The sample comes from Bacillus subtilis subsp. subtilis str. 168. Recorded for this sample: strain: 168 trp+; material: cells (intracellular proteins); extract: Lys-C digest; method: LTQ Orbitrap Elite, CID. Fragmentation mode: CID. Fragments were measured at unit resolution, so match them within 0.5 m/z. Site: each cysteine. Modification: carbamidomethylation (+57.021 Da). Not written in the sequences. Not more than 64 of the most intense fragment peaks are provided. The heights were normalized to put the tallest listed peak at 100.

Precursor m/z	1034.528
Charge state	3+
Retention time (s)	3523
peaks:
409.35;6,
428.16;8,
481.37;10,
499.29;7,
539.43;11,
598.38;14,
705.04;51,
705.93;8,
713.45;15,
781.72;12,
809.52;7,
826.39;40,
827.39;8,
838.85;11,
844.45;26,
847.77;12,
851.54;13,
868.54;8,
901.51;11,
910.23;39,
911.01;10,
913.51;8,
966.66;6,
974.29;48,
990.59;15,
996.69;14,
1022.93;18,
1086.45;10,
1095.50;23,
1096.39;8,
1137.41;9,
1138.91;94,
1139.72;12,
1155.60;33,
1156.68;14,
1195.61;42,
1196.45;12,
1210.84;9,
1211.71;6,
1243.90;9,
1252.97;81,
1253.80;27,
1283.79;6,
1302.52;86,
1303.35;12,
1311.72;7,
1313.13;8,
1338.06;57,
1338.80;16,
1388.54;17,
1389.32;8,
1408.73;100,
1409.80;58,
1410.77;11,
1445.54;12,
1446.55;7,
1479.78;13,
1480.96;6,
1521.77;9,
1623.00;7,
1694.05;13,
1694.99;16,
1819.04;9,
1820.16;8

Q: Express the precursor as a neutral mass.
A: 3100.562 Da. Working: subtract the proton mass 1.00728 from the m/z, then multiply by 3.

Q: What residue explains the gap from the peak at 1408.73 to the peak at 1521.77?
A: Gap 113.04: leucine or isoleucine (L/I), residue mass 113.08.

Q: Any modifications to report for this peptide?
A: No modification to report.

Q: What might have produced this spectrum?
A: DPNTAVDISEIKPVTLPTDEDSILEYVK
Chance of being right: 0.99

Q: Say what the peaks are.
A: [(409.35, "y3"), (851.54, "y7"), (966.66, "y8"), (1095.50, "y9"), (1311.72, "y11"), (1408.73, "y12"), (705.04, "y12++"), (1521.77, "y13"), (1623.00, "y14"), (1819.04, "y16"), (910.23, "y16++"), (974.29, "y17++"), (1138.91, "y20++"), (1195.61, "y21++"), (1252.97, "y22++"), (1302.52, "y23++"), (868.54, "y23+++"), (1338.06, "y24++"), (1388.54, "y25++"), (1445.54, "y26++"), (428.16, "b4"), (499.29, "b5"), (598.38, "b6"), (713.45, "b7"), (826.39, "b8"), (913.51, "b9"), (1155.60, "b11"), (1283.79, "b12"), (1479.78, "b14"), (1694.05, "b16"), (847.77, "b16++"), (1243.90, "y22-H2O++"), (809.52, "b8-NH3"), (827.39, "b8 iso1"), (1096.39, "y9 iso1"), (1156.68, "b11 iso1"), (1409.80, "y12 iso1"), (1480.96, "b14 iso1"), (1694.99, "b16 iso1"), (1820.16, "y16 iso1")]